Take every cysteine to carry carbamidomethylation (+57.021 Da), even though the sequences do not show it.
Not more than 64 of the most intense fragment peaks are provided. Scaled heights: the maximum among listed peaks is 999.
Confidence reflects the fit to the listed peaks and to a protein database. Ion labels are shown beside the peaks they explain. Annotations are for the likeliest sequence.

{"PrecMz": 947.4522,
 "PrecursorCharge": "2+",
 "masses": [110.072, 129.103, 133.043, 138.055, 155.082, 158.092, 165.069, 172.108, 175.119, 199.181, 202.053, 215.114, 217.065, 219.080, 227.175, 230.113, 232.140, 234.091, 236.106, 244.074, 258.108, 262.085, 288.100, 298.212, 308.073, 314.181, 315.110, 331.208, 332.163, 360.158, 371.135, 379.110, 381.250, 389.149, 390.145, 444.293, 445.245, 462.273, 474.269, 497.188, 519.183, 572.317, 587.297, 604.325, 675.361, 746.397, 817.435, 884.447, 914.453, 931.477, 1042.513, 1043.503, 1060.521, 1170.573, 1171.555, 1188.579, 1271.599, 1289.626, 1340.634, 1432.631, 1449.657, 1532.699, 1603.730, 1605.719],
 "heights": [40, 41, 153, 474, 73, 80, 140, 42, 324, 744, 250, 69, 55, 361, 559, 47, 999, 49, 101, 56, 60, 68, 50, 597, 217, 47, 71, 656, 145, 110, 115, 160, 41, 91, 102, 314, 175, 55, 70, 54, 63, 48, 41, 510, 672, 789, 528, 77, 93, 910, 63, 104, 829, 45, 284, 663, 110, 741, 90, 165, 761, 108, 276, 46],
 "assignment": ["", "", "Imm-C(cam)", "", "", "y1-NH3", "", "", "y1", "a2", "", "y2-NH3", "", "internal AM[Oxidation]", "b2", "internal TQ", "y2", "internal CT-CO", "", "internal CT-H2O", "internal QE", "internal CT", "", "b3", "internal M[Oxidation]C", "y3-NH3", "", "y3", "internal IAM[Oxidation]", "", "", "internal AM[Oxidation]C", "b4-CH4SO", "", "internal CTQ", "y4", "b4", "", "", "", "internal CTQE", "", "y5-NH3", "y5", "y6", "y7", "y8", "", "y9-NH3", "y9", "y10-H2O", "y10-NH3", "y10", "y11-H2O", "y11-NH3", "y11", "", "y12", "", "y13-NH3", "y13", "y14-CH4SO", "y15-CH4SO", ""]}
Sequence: LIAM[Oxidation]CTQENAAACIVGR
Certainty: 0.99
Mods: oxidation on M4; Formula: C76H132N24O26S3; Explained intensity: 86%; Observed mass: 1892.890 Da; Residues whose order the peaks leave open: none

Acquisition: The study covers Spodoptera frugiperda and Trichoplusia ni. Experimental condition: strain: Sf21; material: cells; extract: tryptic peptides, high pH reversed-phase prefractionated; method: MaxQuant Andromeda peak list, HCD FTMS. The sample was digested using trypsin. These are deconvoluted peaks, so an ion of higher charge, the precursor included, can appear at its 1+ m/z.